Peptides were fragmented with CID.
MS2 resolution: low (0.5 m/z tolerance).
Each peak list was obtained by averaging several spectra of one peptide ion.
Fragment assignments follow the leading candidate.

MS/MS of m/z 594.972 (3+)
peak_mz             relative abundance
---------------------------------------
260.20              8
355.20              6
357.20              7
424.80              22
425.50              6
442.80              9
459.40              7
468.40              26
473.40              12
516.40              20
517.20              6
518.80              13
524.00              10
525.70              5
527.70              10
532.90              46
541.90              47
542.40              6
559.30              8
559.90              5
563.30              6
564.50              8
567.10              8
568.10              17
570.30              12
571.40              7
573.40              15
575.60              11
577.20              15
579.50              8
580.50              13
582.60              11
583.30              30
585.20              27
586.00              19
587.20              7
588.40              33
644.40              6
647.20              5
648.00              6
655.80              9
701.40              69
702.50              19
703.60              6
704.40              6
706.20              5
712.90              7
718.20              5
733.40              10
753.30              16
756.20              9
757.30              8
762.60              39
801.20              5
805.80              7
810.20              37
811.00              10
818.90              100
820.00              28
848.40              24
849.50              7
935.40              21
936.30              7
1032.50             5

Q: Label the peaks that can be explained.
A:
mz,ion
260.20,y2+
473.40,y4+
588.40,y5+
701.40,y6+
525.70,y9++
570.30,b5+
733.40,b6+
935.40,b8+
541.90,b9++
655.80,b11++
712.90,b12++
762.60,b13++
818.90,b14++
1032.50,y9-H2O+
532.90,b9-H2O++
753.30,b13-H2O++
424.80,b7++ or y7++
468.40,y8++ or b8++
848.40,b7+ or y7+
702.50,y6+ isotope
936.30,b8+ isotope

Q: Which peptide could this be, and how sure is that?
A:
- VRGEQYDSFLDNVIK, probability 99%

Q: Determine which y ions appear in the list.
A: y2, y4, y5, y6 and y9.